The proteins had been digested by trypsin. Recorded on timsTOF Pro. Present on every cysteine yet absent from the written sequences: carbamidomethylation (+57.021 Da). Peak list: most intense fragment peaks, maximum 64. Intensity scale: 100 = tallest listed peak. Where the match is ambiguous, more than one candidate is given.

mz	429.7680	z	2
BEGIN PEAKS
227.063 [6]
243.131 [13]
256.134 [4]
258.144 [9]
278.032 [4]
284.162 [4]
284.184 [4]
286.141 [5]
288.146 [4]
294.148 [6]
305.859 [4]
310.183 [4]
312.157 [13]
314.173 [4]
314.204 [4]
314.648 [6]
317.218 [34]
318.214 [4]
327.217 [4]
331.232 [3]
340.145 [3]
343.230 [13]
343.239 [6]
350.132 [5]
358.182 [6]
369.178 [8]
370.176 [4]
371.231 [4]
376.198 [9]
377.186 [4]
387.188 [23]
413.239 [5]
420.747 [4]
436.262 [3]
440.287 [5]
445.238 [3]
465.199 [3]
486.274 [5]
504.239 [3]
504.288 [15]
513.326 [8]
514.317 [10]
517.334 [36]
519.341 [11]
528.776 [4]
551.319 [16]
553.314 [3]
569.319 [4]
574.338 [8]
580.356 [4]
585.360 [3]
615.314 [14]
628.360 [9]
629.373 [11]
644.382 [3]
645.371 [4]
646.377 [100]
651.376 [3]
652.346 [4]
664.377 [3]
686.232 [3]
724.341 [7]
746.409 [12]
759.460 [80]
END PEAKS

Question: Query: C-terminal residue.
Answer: Residue: lysine (K).

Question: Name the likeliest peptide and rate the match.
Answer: VLESIGLK [strong]

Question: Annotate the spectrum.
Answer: {"646.377": "y6", "759.460": "y7", "517.334": "y5", "317.218": "y3", "387.188": "int ESIG", "258.144": "int SIG", "628.360": "y6-H2O", "314.204": "a3", "371.231": "y7-H2O 2+"}